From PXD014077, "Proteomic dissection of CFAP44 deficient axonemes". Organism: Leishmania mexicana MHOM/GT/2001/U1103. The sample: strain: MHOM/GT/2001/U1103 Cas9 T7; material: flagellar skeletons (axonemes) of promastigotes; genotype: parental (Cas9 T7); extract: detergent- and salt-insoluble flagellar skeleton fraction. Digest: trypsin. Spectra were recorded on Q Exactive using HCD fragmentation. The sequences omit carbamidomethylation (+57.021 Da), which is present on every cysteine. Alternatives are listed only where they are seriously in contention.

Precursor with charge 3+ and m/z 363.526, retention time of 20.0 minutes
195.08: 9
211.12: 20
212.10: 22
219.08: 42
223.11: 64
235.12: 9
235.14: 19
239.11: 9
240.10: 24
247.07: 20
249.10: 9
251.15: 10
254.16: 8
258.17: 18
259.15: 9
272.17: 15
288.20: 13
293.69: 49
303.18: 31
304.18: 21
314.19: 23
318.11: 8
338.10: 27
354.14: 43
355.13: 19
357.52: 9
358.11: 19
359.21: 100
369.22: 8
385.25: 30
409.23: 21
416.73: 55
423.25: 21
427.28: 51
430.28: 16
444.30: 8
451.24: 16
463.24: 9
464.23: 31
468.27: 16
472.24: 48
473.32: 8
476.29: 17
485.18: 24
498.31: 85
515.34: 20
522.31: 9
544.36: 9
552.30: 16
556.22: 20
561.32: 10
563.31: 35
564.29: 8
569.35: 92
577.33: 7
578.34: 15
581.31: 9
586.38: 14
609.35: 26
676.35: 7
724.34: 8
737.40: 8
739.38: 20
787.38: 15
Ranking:
#1 QQDMAALRR: 99%
Theoretical neutral mass: 1087.5557 Da | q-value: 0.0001
Peak assignments: [(359.21, "y6(2+)"), (569.35, "y5-NH3"), (498.31, "y4-NH3"), (416.73, "y7(2+)"), (427.28, "y3-NH3"), (293.69, "y5(2+)"), (472.24, "y8-NH3(2+)"), (354.14, "b3-H2O"), (219.08, "internal DM-CO"), (240.10, "b2-NH3"), (485.18, "b4-H2O"), (314.19, "y2-NH3"), (247.07, "internal DM"), (515.34, "y4"), (556.22, "b5-H2O"), (355.13, "b3-NH3"), (258.17, "y4(2+)"), (586.38, "y5"), (239.11, "b2-H2O"), (357.52, "precursor-H2O(3+)"), (318.11, "internal DMA"), (444.30, "y3")]
Apparently also in the isolation window: SYVQSHPLR/3 at m/z 362.86, with y2 288.20, y3 385.25, y4 522.31, y5 609.35, y6 737.40